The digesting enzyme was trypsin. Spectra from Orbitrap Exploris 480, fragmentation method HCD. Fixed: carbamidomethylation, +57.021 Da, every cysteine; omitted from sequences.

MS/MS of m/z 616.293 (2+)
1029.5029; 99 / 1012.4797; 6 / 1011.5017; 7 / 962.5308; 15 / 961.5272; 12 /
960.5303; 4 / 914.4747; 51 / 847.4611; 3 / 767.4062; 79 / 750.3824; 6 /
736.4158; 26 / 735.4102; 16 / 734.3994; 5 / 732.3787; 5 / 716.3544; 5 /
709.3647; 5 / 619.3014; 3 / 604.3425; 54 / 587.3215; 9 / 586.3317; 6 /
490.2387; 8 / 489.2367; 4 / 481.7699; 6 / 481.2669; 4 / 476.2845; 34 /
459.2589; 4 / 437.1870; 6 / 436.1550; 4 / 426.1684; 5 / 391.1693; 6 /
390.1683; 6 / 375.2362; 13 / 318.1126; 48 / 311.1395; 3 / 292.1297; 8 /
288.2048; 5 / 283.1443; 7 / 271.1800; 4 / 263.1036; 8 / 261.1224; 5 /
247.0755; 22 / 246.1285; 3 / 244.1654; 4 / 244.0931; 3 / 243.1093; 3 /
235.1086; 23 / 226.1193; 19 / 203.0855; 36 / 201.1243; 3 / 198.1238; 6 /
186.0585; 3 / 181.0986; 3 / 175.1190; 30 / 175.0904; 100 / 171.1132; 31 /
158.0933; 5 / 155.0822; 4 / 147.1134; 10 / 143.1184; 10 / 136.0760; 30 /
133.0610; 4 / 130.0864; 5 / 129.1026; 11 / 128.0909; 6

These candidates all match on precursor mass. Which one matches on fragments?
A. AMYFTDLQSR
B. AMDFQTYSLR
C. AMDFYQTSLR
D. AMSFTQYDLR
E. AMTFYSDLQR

C
Matches (b and y ions) = 3 for A, 8 for B, 10 for C, 5 for D and 3 for E.

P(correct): 99%
Ion assignments: a2 = 175.0904; y8 = 1029.5029; y6 = 767.4062; y5 = 604.3425; y7 = 914.4747; b3 = 318.1126; b2 = 203.0855; y4 = 476.2845; y1 = 175.1190; Imm-Y = 136.0760; int DF-CO = 235.1086; int MD = 247.0755; y3 = 375.2362; y5-NH3 = 587.3215; int DF = 263.1036; int YQ = 292.1297; int FY-CO = 283.1443; y8-H2O = 1011.5017; y5-H2O = 586.3317; y8-NH3 = 1012.4797; y6-NH3 = 750.3824; y2 = 288.2048; y1-NH3 = 158.0933; int DFY = 426.1684; y2-NH3 = 271.1800; y4-NH3 = 459.2589; int SL = 201.1243; int FY = 311.1395